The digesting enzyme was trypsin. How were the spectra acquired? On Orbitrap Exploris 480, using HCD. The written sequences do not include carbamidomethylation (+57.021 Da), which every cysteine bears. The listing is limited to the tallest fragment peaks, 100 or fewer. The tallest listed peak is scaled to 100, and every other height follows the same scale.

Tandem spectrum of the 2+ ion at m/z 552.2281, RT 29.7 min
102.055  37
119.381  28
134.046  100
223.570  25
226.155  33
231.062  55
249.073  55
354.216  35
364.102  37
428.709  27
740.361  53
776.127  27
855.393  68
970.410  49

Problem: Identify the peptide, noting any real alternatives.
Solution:
1. KPQQEEDDD - 0.98

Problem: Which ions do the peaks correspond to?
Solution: y1 134.046, y2 249.073, y3 364.102, b2 226.155, b3 354.216, b6 740.361, b7 855.393, b8 970.410, y2-H2O 231.062, imm(E) 102.055

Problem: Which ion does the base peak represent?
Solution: The signal at m/z 134.046 is annotated y1: the last residue (D), charge 1+.

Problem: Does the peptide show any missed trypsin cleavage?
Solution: No, none.

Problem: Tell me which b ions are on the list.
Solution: b2, b3, b6, b7 and b8.